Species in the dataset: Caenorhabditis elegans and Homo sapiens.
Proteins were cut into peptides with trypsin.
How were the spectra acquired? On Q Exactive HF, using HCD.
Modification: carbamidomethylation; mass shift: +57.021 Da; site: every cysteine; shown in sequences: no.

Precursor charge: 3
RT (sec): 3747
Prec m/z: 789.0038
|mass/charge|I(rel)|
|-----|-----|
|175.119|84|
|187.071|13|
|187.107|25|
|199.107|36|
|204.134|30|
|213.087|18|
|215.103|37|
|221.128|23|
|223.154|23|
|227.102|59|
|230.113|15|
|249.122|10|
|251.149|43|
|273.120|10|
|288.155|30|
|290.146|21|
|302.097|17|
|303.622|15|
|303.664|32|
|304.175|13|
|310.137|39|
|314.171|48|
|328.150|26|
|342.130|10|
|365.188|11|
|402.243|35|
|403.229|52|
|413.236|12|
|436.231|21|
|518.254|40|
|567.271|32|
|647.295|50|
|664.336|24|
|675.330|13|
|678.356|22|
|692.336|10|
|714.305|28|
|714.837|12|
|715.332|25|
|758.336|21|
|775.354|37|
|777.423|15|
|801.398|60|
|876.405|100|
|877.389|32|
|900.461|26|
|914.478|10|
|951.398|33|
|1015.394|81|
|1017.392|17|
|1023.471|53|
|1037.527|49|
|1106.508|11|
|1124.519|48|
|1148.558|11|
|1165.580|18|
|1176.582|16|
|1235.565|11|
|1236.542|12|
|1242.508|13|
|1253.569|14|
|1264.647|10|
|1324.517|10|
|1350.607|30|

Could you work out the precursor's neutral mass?
A neutral mass of 2363.990 Da follows from (m/z − 1.00728) × 3.

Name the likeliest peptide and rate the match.
- HLANMM(ox)GEDPETFTQEDIDR [high]

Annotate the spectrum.
175.119 (y1); 187.071 (internal GE); 199.107 (internal PE-CO); 213.087 (internal DP); 221.128 (internal TF-CO); 223.154 (a2); 227.102 (internal PE); 230.113 (internal TQ); 249.122 (internal TF); 251.149 (b2); 273.120 (y2-NH3); 290.146 (y2); 302.097 (internal GED); 304.175 (b3-H2O); 310.137 (internal PET-H2O); 328.150 (internal PET); 342.130 (internal EDP); 403.229 (y3); 436.231 (b4); 518.254 (y4); 567.271 (b5); 647.295 (y5); 714.305 (b6); 758.336 (y6-NH3); 775.354 (y6); 876.405 (y7); 951.398 (b9-CH4SO); 1015.394 (b9); 1023.471 (y8); 1106.508 (y9-H2O); 1124.519 (y9); 1235.565 (y10-H2O); 1236.542 (y10-NH3); 1253.569 (y10); 1324.517 (b12-H2O); 1350.607 (y11)
Probable co-eluting peptide: DVVVQHVHFDGLGR (2+, m/z 789.41): 215.103 (b2); 314.171 (b3); 402.243 (y4); 413.236 (b4); 664.336 (y6); 678.356 (b6); 777.423 (b7); 801.398 (y7); 900.461 (y8); 914.478 (b8); 1037.527 (y9); 1165.580 (y10); 1176.582 (b10); 1264.647 (y11)